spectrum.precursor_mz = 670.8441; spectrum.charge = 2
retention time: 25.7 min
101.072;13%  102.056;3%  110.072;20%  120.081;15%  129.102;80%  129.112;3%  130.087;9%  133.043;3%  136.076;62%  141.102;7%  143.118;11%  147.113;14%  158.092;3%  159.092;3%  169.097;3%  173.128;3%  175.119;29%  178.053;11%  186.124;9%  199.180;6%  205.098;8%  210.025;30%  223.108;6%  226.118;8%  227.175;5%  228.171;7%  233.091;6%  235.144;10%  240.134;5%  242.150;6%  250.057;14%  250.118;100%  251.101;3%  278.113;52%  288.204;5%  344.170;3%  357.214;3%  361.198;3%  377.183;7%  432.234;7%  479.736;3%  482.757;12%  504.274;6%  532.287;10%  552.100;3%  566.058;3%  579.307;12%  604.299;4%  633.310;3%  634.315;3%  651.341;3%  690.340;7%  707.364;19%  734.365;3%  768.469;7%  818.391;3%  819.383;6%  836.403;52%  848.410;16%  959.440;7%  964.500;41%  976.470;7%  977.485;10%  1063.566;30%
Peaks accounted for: 175.12 -> y1+, 361.20 -> y2+, 432.23 -> y3+, 579.31 -> y4+, 707.36 -> y5+, 836.40 -> y6+, 964.50 -> y7+, 482.76 -> y7++, 1063.57 -> y8+, 532.29 -> y8++, 278.11 -> b2+, 377.18 -> b3+, 634.32 -> b5+, 158.09 -> y1-NH3+, 344.17 -> y2-NH3+, 690.34 -> y5-NH3+, 818.39 -> y6-H2O+, 819.38 -> y6-NH3+, 250.12 -> a2+, 228.17 -> VK internal, 357.21 -> VKE internal, 101.07 -> immonium Q, 102.06 -> immonium E, 120.08 -> immonium F, 129.11 -> immonium R, 136.08 -> immonium Y, 159.09 -> immonium W
First choice: (cam)-GYVKEQFAWR
How sure: 65%
Precursor neutral mass: 1339.674 Da

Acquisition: The sample analysed here came from Homo sapiens. Experimental condition: strain: HEK293T; material: cells; treatment: paclitaxel (mitotic arrest); time: mitosis; medium: DMEM with 10% fetal bovine serum; extract: anti-FLAG immunoprecipitation, in-gel digest. Digestion was done with trypsin. Instrument used: Q Exactive HF. Fragmentation used: HCD.